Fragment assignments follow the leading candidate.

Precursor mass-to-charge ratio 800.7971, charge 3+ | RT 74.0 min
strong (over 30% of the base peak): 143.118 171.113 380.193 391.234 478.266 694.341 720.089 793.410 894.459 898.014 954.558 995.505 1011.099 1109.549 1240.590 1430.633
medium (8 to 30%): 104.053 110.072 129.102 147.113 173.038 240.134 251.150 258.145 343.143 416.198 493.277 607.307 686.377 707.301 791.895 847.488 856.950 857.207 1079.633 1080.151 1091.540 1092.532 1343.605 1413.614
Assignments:
147.113 → y_1 +K
847.488 → y_14^2
898.014 → y_15^2 +T
954.558 → y_16^2 +I
1011.099 → y_17^2 +L
1079.633 → y_18^2 +H
720.089 → y_18^3
380.193 → b_3 +LEH
493.277 → b_4 +L
129.102 → y_1-18
110.072 → Imm-H
Best hit: LEHLITELVHQRDVTRSLIK
Estimated probability: 0.90
Alternatives: none found
PTMs: none | Elemental formula: C106H182N32O31 | Calculated monoisotopic mass: 2399.3649 Da | Precursor error: +1.9 ppm | Bond coverage: 6 of 19 | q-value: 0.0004 | Protein match: Cytoplasmic dynein 1 heavy chain 1 (Dync1h1, Q9JHU4) | Taxon: Mus musculus | Order taken from the database: L1-E2, E7-I19
Likely interfering peptide: GISCMNTTVSESPFK, charge 2, m/z 800.87; its peaks: b_2 171.113, b_3 258.145, y_3 391.234, y_4 478.266, y_5 607.307, y_6 694.341, y_7 793.410, y_8 894.459, y_9 995.505, y_10 1109.549, y_11 1240.590, y_12 1343.605, y_13 1430.633

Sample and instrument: Species: Mus musculus. Sample details: strain: C57BL/10J; extract: SDS lysate, MED FASP LysC and trypsin digest. Peptides were generated by digestion with trypsin. The peptide ions were fragmented by HCD; the mass spectrometer was Q Exactive HF.